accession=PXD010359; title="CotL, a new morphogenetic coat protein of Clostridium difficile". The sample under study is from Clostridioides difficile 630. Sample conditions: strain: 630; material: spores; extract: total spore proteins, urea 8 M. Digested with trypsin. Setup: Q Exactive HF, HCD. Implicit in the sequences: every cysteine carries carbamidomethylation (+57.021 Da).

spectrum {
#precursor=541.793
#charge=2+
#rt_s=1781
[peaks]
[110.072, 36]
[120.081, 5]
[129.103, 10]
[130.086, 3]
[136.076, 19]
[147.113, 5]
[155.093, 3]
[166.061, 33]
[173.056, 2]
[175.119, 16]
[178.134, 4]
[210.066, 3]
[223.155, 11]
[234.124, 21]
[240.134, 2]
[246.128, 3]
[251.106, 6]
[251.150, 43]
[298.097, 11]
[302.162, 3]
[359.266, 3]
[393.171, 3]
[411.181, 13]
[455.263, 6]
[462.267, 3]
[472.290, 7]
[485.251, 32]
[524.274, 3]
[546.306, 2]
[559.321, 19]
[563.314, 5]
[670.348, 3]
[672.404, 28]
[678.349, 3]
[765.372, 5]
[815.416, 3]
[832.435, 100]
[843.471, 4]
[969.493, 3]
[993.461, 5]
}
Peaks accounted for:
| m/z | ion |
|---|---|
| 832.435 | y7 |
| 251.150 | b2 |
| 110.072 | Imm-H |
| 485.251 | y8 2+ |
| 672.404 | y6 |
| 559.321 | y5 |
| 175.119 | y1 |
| 411.181 | b3 |
| 223.155 | a2 |
| 298.097 | int(HC) |
| 472.290 | y4 |
| 455.263 | y4-NH3 |
| 815.416 | y7-NH3 |
| 969.493 | y8 |
| 393.171 | b3-H2O |
Top hit: IHCISPSIR [firm]
Mods: only the fixed ones; Molecular formula: C46H79N15O13S; Monoisotopic mass: 1081.5702 Da; Matched intensity: 67%; Bonds covered: 6 of 8; Organism: Clostridioides difficile